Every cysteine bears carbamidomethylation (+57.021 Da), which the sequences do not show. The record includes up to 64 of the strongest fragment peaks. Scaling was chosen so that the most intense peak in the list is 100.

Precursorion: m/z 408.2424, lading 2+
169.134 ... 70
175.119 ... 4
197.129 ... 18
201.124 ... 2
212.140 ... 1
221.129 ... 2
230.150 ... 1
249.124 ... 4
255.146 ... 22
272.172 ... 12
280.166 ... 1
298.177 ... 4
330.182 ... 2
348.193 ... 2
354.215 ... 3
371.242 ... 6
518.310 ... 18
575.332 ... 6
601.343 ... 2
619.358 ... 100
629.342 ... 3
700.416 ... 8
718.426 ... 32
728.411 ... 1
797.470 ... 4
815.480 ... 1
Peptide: PVTFVPR - 0.99
Mods: none | Elemental formula: C39H62N10O9 | Share of listed intensity explained: 95% | Protein: SPATA31 subfamily H member 1 (Spata31h1, A0A1W2P6U8) | Residues: 1674-1680 | Organism: Mus musculus
Identified fragments: {"y1": 175.119, "y2": 272.172, "y3": 371.242, "y4": 518.310, "y5": 619.358, "y6": 718.426, "b2": 197.129, "b3": 298.177, "y2-NH3": 255.146, "y3-NH3": 354.215, "y5-H2O": 601.343, "y6-H2O": 700.416, "b3-H2O": 280.166, "a2": 169.134, "p": 815.480, "int(VT)": 201.124, "int(TF-CO)": 221.129, "int(TF)": 249.124, "int(VTF-H2O)": 330.182, "int(VTF)": 348.193}

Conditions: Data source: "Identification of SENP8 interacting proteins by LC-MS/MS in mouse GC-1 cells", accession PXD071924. The sample comes from Mus musculus. Sample details: strain: GC-1 spermatogonial cell line; material: cell lysate; extract: anti-Flag immunoprecipitation, in-gel digest. enzyme=trypsin. The mass spectrometer used for acquisition was Orbitrap Fusion Lumos. These are deconvoluted peaks, so an ion of higher charge, the precursor included, can appear at its 1+ m/z.